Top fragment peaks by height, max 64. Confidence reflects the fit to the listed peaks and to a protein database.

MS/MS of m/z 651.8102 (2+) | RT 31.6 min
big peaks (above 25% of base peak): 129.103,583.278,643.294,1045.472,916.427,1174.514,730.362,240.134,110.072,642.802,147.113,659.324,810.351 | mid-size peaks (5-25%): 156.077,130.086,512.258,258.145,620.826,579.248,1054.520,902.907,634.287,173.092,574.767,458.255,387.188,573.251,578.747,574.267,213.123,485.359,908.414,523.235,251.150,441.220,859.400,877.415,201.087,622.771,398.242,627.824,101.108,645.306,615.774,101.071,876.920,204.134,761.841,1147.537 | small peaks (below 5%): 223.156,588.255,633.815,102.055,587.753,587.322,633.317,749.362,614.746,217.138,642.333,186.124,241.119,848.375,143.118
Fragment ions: 156.077 [y1 +H], 441.220 [y3 +RE], 512.258 [y4 +A], 659.324 [y5 +F], 730.362 [y6 +A], 859.400 [y7 +E], 916.427 [y8 +G], 1045.472 [y9 +E], 523.235 [y9^2], 1174.514 [y10 +E], 587.753 [y10^2], 258.145 [b2 +KE], 387.188 [b3 +E], 573.251 [b5 +GE], 1147.537 [b10], 574.267 [b10^2], 578.747 [y10-H2O^2], 579.248 [y10-NH3^2], 240.134 [b2-H2O], 241.119 [b2-NH3], 101.108 [a1], 642.802 [prec-H2O^2], 643.294 [prec-NH3^2], 173.092 [int EA-CO], 201.087 [int EA], 102.055 [E immonium], 110.072 [H immonium], 574.767 [b10^2 M+1], 588.255 [y10^2 M+1]
Leading candidate: KEEGEAFAREH (firm, 99%)
Formula: C55H83N17O20; Mass error: +4.5 ppm; Species: Homo sapiens; Measured neutral mass: 1301.606 Da; Residues the ladder does not order: R9-E10

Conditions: The sample is from Homo sapiens. Sample details: material: colorectal tissue, microdissected cells (FFPE); clinical group: adenoma. Note that fragmentation was by HCD.